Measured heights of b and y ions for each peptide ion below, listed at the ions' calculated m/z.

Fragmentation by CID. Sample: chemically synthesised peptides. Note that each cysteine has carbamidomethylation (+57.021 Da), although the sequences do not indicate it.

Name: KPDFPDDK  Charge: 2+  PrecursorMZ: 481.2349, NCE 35
(147.1128 5) <y1>
(226.1550 14) <b2>
(244.6288 9) <b4++>
(262.1397 100) <y2>
(311.1476 1) <y5++>
(341.1819 9) <b3>
(408.1821 4) <b7++>
(417.1874 15) <y7++>
(474.2195 14) <y4>
(488.2504 4) <b4>
(621.2878 19) <y5>
(700.3301 97) <b6>
(736.3148 13) <y6>
(815.3570 9) <b7>
(833.3676 33) <y7>

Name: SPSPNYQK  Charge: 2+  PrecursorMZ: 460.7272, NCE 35
(147.1128 2) <y1>
(185.0921 37) <b2>
(272.1241 13) <b3>
(275.1714 22) <y2>
(276.6425 4) <y4++>
(325.1689 11) <y5++>
(369.1768 100) <b4>
(417.2112 57) <y7++>
(438.2347 22) <y3>
(483.2198 6) <b5>
(552.2776 10) <y4>
(646.2831 13) <b6>
(649.3304 67) <y5>
(736.3624 50) <y6>
(774.3417 2) <b7>

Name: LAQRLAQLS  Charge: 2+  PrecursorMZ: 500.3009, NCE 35
(219.1339 9) <y2>
(313.1870 3) <b3>
(347.1925 10) <y3>
(391.2376 21) <b7++>
(418.2296 3) <y4>
(443.7589 5) <y8++>
(447.7796 100) <b8++>
(469.2881 6) <b4>
(531.3137 2) <y5>
(582.3722 6) <b5>
(653.4093 23) <b6>
(687.4148 3) <y6>
(781.4679 37) <b7>
(894.5519 2) <b8>

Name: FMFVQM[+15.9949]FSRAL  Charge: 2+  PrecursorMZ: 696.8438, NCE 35
(203.1390 2) <y2>
(279.1162 6) <b2>
(359.2401 8) <y3>
(426.1846 9) <b3>
(434.7209 2) <y7++>
(446.2722 9) <y4>
(525.2530 6) <b4>
(557.7893 26) <y9++>
(593.3406 10) <y5>
(595.7779 72) <b9++>
(623.3096 7) <y10++>
(631.2964 100) <b10++>
(653.3116 17) <b5>
(740.3760 7) <y6>
(800.3470 5) <b6>
(868.4346 16) <y7>
(947.4154 5) <b7>
(967.5030 9) <y8>
(1034.4474 6) <b8>
(1114.5714 12) <y9>
(1190.5486 5) <b9>
(1261.5857 2) <b10>

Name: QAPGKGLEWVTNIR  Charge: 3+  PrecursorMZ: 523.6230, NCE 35
(200.1030 3) <b2>
(301.6847 3) <y5++>
(394.7243 14) <y6++>
(402.2459 10) <y3>
(503.2936 55) <y4>
(515.7877 21) <y8++>
(602.3621 14) <y5>
(685.3830 100) <y12++>
(788.4413 10) <y6>

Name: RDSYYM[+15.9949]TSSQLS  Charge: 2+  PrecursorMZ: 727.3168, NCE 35
(219.1339 1) <y2>
(347.1925 2) <y3>
(416.6683 1) <b6++>
(434.2245 2) <y4>
(521.2566 2) <y5>
(522.2307 4) <b4>
(554.2242 2) <b9++>
(618.2535 14) <b10++>
(622.3043 5) <y6>
(674.7955 100) <b11++>
(685.2940 5) <b5>
(769.3397 2) <y7>
(832.3294 9) <b6>
(932.4030 4) <y8>
(933.3771 7) <b7>
(1020.4091 7) <b8>
(1107.4412 4) <b9>
(1235.4998 11) <b10>

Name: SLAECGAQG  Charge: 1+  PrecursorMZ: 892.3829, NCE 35
(272.1605 2) <b3>
(401.2031 1) <b4>
(492.1871 29) <y5>
(561.2337 16) <b5>
(618.2552 8) <b6>
(621.2297 20) <y6>
(689.2923 56) <b7>
(692.2668 34) <y7>
(817.3509 100) <b8>

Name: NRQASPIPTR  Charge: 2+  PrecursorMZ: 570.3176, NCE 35
(175.1190 15) <y1>
(271.1513 19) <b2>
(276.1666 3) <y2>
(327.6695 1) <b6++>
(371.2163 2) <y7++>
(373.2194 41) <y3>
(399.2099 4) <b3>
(435.2456 2) <y8++>
(470.2470 8) <b4>
(486.3035 3) <y4>
(513.2961 8) <y9++>
(557.2791 13) <b5>
(583.3562 36) <y5>
(654.3318 3) <b6>
(670.3882 30) <y6>
(741.4254 36) <y7>
(767.4158 100) <b7>
(864.4686 1) <b8>
(869.4839 60) <y8>
(965.5163 26) <b9>

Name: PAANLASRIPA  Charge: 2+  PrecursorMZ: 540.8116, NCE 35
(169.0972 6) <b2>
(187.1077 42) <y2>
(300.1918 4) <y3>
(391.2194 20) <b8++>
(421.2481 2) <y8++>
(447.7614 44) <b9++>
(456.2929 19) <y4>
(467.2613 16) <b5>
(492.2853 3) <y10++>
(496.2878 53) <b10++>
(614.3621 27) <y6>
(625.3304 3) <b7>
(727.4461 8) <y7>
(781.4315 10) <b8>
(841.4890 11) <y8>
(894.5156 100) <b9>
(912.5261 8) <y9>

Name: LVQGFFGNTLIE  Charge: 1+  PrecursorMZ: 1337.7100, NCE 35
(545.3082 5) <b5>
(646.3406 1) <y6>
(692.3766 6) <b6>
(749.3981 2) <b7>
(793.4091 8) <y7>
(863.4410 18) <b8>
(940.4775 2) <y8>
(964.4887 12) <b9>
(997.4989 6) <y9>
(1077.5728 52) <b10>
(1125.5575 10) <y10>
(1190.6569 100) <b11>